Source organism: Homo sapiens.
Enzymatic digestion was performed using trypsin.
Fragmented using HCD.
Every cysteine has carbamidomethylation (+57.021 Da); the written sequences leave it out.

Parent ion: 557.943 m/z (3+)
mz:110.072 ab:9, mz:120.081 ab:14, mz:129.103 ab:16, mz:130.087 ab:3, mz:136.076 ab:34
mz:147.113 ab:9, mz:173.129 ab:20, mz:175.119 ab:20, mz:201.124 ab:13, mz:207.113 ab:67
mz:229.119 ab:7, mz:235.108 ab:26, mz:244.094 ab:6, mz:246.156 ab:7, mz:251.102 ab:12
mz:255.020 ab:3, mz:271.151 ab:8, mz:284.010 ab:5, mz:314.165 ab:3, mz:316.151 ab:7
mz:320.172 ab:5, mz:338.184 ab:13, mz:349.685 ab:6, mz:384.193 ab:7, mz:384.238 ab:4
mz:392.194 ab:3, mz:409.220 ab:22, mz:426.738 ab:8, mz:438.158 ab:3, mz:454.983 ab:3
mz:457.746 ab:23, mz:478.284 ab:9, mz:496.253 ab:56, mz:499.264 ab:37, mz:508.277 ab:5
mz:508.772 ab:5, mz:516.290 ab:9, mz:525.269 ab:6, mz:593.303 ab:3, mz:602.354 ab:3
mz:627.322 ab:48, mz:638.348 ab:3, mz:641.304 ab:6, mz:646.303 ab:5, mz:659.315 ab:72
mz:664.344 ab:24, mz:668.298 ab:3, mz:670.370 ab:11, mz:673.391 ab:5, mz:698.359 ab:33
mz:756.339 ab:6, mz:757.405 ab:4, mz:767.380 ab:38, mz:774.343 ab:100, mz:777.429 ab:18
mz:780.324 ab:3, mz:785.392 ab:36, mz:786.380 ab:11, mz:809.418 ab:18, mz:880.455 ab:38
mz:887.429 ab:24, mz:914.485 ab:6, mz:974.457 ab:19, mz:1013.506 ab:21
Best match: NRIDQASLDYSYAR (prob. 99%)
PTMs: none; Elemental formula: C71H110N22O25; Monoisotopic mass: 1670.8012 Da; Source protein: RAB6-interacting golgin (GORAB, Q5T7V8); Residues: 208-221; Species: Homo sapiens; Observed mass: 1670.807 Da; Residues whose order the peaks leave open: N1-R2
Explained peaks: immonium Y = 136.076; internal SL-CO = 173.129; y1 = 175.119; internal SL = 201.124; internal YA-CO = 207.113; internal ID = 229.119; internal YA = 235.108; internal DQ = 244.094; y2 = 246.156; internal YS = 251.102; b2 = 271.151; b5(2+) = 314.165; internal SLD = 316.151; b6(2+) = 349.685; b7-H2O(2+) = 384.193; b3 = 384.238; y3-NH3 = 392.194; y3 = 409.220; y4 = 496.253; b4 = 499.264; b5 = 627.322; y5-H2O = 641.304; y5 = 659.315; b6 = 698.359; y6-H2O = 756.339; b7-H2O = 767.380; y6 = 774.343; b7 = 785.392; y7 = 887.429; y8 = 974.457; b9 = 1013.506